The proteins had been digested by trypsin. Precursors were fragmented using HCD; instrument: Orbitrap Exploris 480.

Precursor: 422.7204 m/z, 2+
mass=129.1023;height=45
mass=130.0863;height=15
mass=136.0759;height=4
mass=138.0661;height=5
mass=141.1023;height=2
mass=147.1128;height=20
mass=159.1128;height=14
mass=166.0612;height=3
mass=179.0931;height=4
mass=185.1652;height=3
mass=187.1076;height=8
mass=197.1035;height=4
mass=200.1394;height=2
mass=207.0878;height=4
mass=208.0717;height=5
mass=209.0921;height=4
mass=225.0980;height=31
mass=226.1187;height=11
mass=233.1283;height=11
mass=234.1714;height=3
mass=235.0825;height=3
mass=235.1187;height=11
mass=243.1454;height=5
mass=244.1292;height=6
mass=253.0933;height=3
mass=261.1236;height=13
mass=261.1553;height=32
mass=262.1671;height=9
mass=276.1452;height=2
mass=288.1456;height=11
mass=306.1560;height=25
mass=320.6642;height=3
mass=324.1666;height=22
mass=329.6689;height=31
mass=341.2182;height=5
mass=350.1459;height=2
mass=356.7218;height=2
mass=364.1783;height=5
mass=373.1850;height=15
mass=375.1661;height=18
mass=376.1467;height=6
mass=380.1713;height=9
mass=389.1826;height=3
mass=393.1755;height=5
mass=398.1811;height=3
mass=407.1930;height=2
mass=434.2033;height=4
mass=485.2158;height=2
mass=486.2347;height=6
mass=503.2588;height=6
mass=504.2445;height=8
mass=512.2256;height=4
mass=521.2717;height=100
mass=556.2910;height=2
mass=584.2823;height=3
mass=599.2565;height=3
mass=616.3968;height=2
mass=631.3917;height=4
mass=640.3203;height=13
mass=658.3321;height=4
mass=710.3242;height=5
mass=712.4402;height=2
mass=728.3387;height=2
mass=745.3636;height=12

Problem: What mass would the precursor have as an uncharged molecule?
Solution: Taking the proton mass 1.00728 off the m/z and then multiplying by 2 gives 843.426 Da.

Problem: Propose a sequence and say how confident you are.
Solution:
1. VSHPYNK (98%)

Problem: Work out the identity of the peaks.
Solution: 521.27 y4; 129.10 y1-H2O; 261.16 y2; 225.10 internal-SH; 329.67 y5²⁺; 306.16 b3-H2O; 324.17 b3; 147.11 y1; 375.17 internal-PYN; 373.19 y6²⁺; 130.09 y1-NH3; 159.11 a2; 261.12 internal-PY; 745.36 y6; 233.13 internal-PY-CO; 235.12 internal-HP; 187.11 b2; 504.24 y4-NH3; 503.26 y4-H2O; 244.13 y2-NH3; 364.18 y6-H2O²⁺; 243.15 y2-H2O; 658.33 y5; 197.10 internal-SH-CO; 207.09 internal-SH-H2O; 512.23 internal-HPYN; 136.08 imm Y; 398.18 internal-HPY; 584.28 b5; 556.29 a5; 728.34 y6-NH3; 407.19 y3-NH3; 485.22 internal-SHPY

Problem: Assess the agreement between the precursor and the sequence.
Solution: Theoretical m/z 422.7192; mass error +2.8 ppm.

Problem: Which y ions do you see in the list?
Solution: y1, y2, y4, y5 and y6.

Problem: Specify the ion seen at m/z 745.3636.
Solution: The peak at m/z 745.3636 is assigned to y6, which represents the last 6 residues (SHPYNK), charge 1+.